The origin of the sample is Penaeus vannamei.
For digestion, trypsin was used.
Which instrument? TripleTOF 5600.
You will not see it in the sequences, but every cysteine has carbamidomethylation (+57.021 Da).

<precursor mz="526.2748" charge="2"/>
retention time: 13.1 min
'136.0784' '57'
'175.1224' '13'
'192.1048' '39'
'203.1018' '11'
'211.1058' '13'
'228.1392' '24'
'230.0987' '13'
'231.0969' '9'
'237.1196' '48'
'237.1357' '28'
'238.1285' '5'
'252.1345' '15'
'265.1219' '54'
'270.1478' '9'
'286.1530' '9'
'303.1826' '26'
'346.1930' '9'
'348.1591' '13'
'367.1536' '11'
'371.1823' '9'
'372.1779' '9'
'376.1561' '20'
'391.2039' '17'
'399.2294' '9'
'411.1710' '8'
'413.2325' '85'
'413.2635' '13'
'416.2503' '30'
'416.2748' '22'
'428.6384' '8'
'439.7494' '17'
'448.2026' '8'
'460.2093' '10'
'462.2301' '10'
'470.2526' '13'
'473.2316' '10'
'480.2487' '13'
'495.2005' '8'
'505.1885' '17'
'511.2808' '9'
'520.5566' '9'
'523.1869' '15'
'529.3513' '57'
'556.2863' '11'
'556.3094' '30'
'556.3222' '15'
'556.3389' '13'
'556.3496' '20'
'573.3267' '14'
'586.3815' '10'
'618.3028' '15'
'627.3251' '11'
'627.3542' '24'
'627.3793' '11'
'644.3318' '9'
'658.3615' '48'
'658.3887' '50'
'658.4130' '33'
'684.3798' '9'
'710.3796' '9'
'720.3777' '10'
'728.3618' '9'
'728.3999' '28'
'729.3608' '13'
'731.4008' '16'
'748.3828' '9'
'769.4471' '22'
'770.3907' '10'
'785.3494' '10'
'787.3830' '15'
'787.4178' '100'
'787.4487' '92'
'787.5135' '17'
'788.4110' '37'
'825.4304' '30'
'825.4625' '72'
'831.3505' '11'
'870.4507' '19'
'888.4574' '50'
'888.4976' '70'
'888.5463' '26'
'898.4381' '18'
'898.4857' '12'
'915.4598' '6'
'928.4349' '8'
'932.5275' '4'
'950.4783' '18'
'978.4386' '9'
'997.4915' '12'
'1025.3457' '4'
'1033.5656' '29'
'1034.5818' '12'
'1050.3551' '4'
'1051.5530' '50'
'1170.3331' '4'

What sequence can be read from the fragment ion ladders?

The precursor has m/z 526.2748 and charge 2+, which gives a neutral mass of 1050.535 Da.

Reading the y ions from the C-terminus, with water plus a proton (19.018) as the start:
y1 175.1224: +156.1046 = R
y2 303.1826: +128.0602 = Q
y3 416.2748: +113.0922 = L/I
y4 529.3513: +113.0765 = L/I
y5 658.3887: +129.0374 = E
y6 787.4178: +129.0291 = E
MH+ minus the last y ion: 264.12 = a gap that may be T + Y (this step gives no order)

Putting the steps together: {264.12}EELLQR. This is not a full sequence. Read L as L or I.

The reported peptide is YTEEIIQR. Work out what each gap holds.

YT weighs 264.111, for the gap of 264.12.
Calculated mass 1050.535 Da; observed 1050.535 Da.

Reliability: firm, 98%
Annotation:
136.08,Imm-Y
175.12,y1+
237.12,a2+
265.12,b2+
286.15,y2-NH3+
303.18,y2+
372.18,EEI internal
376.16,b3-H2O+
399.23,y3-NH3+
416.27,y3+
473.23,TEEI internal
505.19,b4-H2O+
529.35,y4+
658.39,y5+
770.39,y6-NH3+
787.42,y6+
870.45,y7-H2O+
888.50,y7+
1051.55,parent+